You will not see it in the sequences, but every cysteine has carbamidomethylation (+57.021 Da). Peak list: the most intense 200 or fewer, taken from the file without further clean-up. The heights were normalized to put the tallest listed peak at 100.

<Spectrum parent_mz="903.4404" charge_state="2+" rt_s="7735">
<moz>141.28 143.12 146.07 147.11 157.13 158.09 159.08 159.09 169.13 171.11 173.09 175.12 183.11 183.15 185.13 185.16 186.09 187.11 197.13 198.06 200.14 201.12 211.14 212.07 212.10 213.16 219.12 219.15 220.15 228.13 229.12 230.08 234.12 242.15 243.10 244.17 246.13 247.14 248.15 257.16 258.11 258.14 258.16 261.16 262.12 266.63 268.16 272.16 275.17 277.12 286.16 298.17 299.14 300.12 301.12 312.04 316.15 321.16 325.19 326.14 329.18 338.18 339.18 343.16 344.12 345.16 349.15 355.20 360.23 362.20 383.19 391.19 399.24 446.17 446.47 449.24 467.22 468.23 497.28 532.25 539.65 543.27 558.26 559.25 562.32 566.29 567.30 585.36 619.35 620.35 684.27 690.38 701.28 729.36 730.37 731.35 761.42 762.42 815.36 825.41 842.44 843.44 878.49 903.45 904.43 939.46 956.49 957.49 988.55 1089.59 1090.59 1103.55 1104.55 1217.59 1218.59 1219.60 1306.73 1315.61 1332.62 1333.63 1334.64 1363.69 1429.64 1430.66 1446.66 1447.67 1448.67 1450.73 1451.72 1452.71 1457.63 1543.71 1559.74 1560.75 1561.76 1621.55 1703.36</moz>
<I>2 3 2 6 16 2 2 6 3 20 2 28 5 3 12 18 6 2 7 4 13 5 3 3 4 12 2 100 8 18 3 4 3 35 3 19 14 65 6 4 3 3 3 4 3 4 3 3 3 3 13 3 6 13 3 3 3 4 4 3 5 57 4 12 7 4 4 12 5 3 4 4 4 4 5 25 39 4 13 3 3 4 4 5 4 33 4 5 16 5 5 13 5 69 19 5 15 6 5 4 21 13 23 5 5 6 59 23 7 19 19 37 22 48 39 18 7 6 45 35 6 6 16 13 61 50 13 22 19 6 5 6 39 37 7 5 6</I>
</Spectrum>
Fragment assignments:
- y1, 175.12
- y2, 338.18
- y3, 467.22
- y4, 566.29
- y5, 729.36
- y6, 842.44
- y7, 956.49
- y8, 1103.55
- y9, 1217.59
- y10, 1332.62
- y11, 1446.66
- y12, 1559.74
- b2, 247.14
- b3, 360.23
- y1-NH3, 158.09
- y2-NH3, 321.16
- y6-NH3, 825.41
- y7-NH3, 939.46
- y8-H2O++, 543.27
- y10-NH3, 1315.61
- y11-NH3, 1429.64
- a2, 219.15
- precursor++, 903.45
- VL-CO internal, 185.16
- LN-CO internal, 200.14
- VE-CO internal, 201.12
- VL internal, 213.16
- LN internal, 228.13
- VE internal, 229.12
- ND internal, 230.08
- NF-CO internal, 234.12
- NF internal, 262.12
- LND internal, 343.16
- NDN internal, 344.12
- a2 13C, 220.15
- b2 13C, 248.15
- y2 13C, 339.18
- y3 13C, 468.23
- y4 13C, 567.30
- y5 13C, 730.37
- y6 13C, 843.44
- y7 13C, 957.49
- y8 13C, 1104.55
- y9 13C, 1218.59
- y9 13C2, 1219.60
- y10 13C, 1333.63
- y10 13C2, 1334.64
- y11-NH3 13C, 1430.66
- y11 13C, 1447.67
- y11 13C2, 1448.67
- y12 13C, 1560.75
- y12 13C2, 1561.76
Putative peptide: FVLNDNFNLYVEYR (fairly high)
Modifications: none
Chemical formula: C85H120N20O24
Calculated monoisotopic mass: 1804.8784 Da
Mass error: -6.7 ppm
Bond coverage: 12 of 13
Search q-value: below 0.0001
Protein: Porin (B9G79_16185, A0A1Z3NC22)
Position in protein: 299-312
Species: Bdellovibrio bacteriovorus
Observed mass: 1804.866 Da
Order taken from the database: F1-V2

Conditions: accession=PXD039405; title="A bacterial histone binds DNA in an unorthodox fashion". Conditions of this sample: organism: Bdellovibrio bacteriovorus; material: cells; extract: whole cell extract; method: Q Exactive, HCD, 120 min gradient. The proteins were cleaved with trypsin. Fragmentation mode: HCD.